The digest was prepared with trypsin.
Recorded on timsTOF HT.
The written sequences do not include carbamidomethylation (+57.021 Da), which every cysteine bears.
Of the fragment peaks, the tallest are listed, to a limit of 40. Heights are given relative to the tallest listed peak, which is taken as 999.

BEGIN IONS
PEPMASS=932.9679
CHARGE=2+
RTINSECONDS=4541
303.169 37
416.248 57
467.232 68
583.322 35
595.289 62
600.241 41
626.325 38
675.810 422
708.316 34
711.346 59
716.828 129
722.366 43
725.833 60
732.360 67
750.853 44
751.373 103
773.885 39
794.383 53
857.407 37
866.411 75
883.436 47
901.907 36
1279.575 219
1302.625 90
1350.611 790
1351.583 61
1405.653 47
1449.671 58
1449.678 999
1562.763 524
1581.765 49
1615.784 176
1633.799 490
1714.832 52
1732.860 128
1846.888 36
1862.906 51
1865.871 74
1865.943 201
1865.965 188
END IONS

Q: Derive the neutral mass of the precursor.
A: Taking the proton mass 1.00728 off the m/z and then multiplying by 2 gives 1863.921 Da.

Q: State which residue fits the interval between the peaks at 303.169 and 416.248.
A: The gap amounts to 113.079; the matching residue is leucine or isoleucine (L/I) at residue mass 113.084.

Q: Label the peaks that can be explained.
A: y3+ +AVN = 303.169 | y4+ +I = 416.248 | b4+ = 467.232 | b5+ +Q = 595.289 | b7+ +GV = 751.373 | b8+ +D = 866.411 | b12+ = 1279.575 | b13+ +A = 1350.611 | b14+ +V = 1449.678 | b15+ +I = 1562.763 | b16+ +A = 1633.799 | b17+ +V = 1732.860 | b16-H2O+ = 1615.784 | b17-H2O+ = 1714.832

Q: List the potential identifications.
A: FTFAQGVDANNNAVIAVN
Certainty: 99%

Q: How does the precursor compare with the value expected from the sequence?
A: The computed m/z is 932.9630; the error is therefore +5.2 ppm.

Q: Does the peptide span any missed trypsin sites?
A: No.